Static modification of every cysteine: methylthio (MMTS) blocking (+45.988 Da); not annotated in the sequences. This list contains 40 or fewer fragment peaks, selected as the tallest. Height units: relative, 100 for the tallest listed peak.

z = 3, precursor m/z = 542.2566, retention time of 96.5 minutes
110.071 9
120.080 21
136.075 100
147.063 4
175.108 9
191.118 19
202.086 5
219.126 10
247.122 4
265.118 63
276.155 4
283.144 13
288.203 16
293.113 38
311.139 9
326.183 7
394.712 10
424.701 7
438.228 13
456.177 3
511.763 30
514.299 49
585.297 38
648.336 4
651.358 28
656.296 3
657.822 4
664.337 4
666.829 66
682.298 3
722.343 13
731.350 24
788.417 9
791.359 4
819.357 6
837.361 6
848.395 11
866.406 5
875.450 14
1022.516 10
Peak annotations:
ion	m/z
y2+	288.203
y4+	514.299
y5+	651.358
y5++	326.183
y6+	788.417
y6++	394.712
y7+	875.450
y7++	438.228
y8+	1022.516
y8++	511.763
y9++	585.297
y10++	666.829
y11++	731.350
b2+	293.113
b3+	456.177
y10-H2O++	657.822
y11-H2O++	722.343
a2+	265.118
internal-YF-CO	283.144
internal-YF	311.139
H immonium	110.071
F immonium	120.080
Y immonium	136.075
Peptide call: YEYFFSHHPELR (confidence 0.99)
Molecular formula: C78H101N19O20
Error: +0.6 ppm
Intensity explained: 84%
Cleavages seen: 9 of 11
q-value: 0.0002
Protein's organism: Heligmosomoides polygyrus
Neutral mass: 1623.748 Da
Cleavage: one end was not made by the enzyme
Residues the ladder does not order: P9-E10, L11-R12

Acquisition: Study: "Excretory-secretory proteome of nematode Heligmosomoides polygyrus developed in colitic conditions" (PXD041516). The specimen is from Heligmosomoides polygyrus bakeri. Conditions of this sample: material: excretory-secretory products; time: L4 stage (6 days post infection). For digestion, trypsin was used. Recorded on LTQ Orbitrap Elite.